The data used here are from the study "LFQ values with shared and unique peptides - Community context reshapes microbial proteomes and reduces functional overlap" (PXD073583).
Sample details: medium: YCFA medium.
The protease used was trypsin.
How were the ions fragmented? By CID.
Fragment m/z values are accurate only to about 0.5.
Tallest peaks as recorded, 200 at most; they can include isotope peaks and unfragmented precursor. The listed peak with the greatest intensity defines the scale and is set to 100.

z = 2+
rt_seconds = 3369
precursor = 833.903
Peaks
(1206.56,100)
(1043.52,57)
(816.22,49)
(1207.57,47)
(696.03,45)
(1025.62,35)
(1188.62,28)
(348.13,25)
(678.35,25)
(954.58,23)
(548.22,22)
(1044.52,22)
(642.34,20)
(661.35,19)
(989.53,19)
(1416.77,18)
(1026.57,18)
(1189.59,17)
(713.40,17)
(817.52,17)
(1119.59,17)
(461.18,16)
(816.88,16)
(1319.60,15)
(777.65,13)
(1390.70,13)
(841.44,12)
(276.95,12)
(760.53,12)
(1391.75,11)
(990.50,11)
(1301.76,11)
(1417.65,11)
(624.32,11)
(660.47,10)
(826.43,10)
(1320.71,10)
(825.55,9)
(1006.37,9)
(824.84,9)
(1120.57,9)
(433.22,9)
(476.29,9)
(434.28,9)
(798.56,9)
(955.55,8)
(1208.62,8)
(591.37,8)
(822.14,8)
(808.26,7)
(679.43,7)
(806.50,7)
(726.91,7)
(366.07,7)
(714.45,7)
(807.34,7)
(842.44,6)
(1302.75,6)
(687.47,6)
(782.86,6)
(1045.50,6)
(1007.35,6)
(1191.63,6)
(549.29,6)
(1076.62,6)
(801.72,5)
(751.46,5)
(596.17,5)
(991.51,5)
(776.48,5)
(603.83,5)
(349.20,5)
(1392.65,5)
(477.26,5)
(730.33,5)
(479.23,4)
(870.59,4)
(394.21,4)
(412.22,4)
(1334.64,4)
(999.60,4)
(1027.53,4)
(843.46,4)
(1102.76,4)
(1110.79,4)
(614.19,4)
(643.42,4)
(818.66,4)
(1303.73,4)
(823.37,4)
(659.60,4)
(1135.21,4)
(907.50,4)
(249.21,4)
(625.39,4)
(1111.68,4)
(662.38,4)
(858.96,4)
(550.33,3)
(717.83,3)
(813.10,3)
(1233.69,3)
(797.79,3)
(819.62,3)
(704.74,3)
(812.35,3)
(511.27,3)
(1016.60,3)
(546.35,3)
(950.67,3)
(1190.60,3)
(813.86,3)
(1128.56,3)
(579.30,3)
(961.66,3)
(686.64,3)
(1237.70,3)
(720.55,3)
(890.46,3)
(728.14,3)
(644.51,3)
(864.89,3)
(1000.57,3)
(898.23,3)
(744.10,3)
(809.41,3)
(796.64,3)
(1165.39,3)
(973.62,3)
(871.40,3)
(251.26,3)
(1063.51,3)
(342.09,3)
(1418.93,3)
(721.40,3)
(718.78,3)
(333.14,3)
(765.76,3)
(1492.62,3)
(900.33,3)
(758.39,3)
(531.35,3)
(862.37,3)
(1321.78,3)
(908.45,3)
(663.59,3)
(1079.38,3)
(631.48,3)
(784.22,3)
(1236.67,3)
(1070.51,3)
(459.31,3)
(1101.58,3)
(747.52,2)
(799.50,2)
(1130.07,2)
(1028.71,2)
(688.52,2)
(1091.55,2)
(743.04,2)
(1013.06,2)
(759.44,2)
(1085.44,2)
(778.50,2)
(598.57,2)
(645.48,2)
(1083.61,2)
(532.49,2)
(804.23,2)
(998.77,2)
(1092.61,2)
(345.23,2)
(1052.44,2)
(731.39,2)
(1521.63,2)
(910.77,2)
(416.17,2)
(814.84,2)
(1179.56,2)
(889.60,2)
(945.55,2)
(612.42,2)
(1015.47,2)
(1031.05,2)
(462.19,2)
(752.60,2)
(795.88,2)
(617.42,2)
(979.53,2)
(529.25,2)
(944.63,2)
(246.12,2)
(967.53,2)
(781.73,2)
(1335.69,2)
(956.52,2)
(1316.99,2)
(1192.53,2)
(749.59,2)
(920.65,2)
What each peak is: 246.12 [y2], 251.26 [b2], 348.13 [b3-H2O], 459.31 [y4-NH3], 476.29 [y4], 479.23 [b4], 591.37 [y5], 624.32 [b5-H2O], 625.39 [b5-H2O M+1], 642.34 [b5], 643.42 [b5 M+1], 661.35 [y6-NH3], 662.38 [y6-NH3 M+1], 678.35 [y6], 679.43 [y6 M+1], 713.40 [b6], 714.45 [b6 M+1], 777.65 [y13²⁺], 824.84 [precursor-H2O²⁺], 826.43 [b7], 841.44 [y7], 842.44 [y7 M+1], 954.58 [y8], 955.55 [y8 M+1], 989.53 [b8], 990.50 [b8 M+1], 1025.62 [y9], 1026.57 [y9 M+1], 1076.62 [b9], 1188.62 [y10], 1189.59 [y10 M+1], 1191.63 [b10], 1192.53 [b10 M+1], 1301.76 [y11], 1302.75 [y11 M+1], 1416.77 [y12], 1417.65 [y12 M+1]
Peptide candidates:
1) LHDLYALYSDTEAR, fairly high
Modified residues: none
Theoretical neutral mass: 1665.7999 Da
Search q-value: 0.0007